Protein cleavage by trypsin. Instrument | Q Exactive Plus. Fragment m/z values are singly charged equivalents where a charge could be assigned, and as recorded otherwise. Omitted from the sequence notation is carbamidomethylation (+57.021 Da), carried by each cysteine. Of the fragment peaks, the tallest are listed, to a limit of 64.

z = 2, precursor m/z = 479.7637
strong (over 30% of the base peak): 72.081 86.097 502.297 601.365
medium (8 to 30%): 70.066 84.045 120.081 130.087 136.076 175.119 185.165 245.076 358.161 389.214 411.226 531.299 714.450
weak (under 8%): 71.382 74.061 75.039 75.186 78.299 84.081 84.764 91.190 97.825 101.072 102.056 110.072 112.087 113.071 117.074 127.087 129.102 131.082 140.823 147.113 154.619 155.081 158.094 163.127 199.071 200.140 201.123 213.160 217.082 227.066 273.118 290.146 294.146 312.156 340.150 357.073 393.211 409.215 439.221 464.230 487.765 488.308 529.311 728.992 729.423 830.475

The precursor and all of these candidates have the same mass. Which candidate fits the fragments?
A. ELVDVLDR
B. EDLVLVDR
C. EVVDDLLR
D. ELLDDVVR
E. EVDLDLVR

It is B, EDLVLVDR. Count the b and y ions that match: 3 for A, 8 for B, 1 for C, 1 for D and 2 for E.

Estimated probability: 99%
Fragment matches: 175.119 y1+, 290.146 y2+, 389.214 y3+, 502.297 y4+, 601.365 y5+, 714.450 y6+, 245.076 b2+, 358.161 b3+, 158.094 y1-NH3+, 273.118 y2-NH3+, 227.066 b2-H2O+, 340.150 b3-H2O+, 439.221 b4-H2O+, 102.056 a1+, 217.082 a2+, 185.165 internal LV-CO, 213.160 internal LV, 72.081 imm V, 84.045 imm E-H2O, 86.097 imm L/I, 112.087 imm R-NH3